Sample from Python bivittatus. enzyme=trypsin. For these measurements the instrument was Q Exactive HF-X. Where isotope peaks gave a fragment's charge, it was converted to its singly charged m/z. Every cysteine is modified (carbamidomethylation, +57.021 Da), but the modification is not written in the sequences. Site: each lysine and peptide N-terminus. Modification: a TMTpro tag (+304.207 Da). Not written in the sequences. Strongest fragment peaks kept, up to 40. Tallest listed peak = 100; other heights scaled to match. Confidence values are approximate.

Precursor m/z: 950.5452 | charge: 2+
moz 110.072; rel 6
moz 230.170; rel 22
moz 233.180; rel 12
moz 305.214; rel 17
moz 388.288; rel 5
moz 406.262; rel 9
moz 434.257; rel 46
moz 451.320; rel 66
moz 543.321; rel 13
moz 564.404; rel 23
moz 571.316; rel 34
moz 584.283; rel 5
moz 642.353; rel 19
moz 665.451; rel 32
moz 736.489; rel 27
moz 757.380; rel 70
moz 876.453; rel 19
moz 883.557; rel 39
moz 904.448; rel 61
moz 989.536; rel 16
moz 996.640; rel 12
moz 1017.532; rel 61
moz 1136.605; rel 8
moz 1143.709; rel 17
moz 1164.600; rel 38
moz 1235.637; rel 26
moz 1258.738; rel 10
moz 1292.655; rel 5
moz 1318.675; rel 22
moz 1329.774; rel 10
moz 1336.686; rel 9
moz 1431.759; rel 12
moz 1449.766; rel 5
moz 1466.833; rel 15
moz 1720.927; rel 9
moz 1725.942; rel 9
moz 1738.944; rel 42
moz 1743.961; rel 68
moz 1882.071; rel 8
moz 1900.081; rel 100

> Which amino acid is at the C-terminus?
Lysine, symbol K.

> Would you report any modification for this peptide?
Negative.

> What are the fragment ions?
ion	m/z
imm. H	110.072
tag ion	305.214
a1	406.262
b1	434.257
y1	451.320
a2	543.321
y2	564.404
b2	571.316
b3	642.353
y3	665.451
y4	736.489
b4	757.380
a5	876.453
y5	883.557
b5	904.448
a6	989.536
y6	996.640
b6	1017.532
a7	1136.605
y7	1143.709
b7	1164.600
b8	1235.637
y8	1258.738
b9-H2O	1318.675
y9	1329.774
b9	1336.686
b10-H2O	1431.759
b10	1449.766
y10	1466.833
p	1900.081

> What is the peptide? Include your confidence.
EHADFIFATIK (almost certain, 99%)

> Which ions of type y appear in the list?
y1, y2, y3, y4, y5, y6, y7, y8, y9 and y10.

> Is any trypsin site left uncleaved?
Zero missed sites.

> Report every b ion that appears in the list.
b1, b2, b3, b4, b5, b6, b7, b8, b9 and b10.

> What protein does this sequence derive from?
Isoleucine--tRNA ligase, cytoplasmic (IARS, A0A9F3QTX6), residues 895 to 905.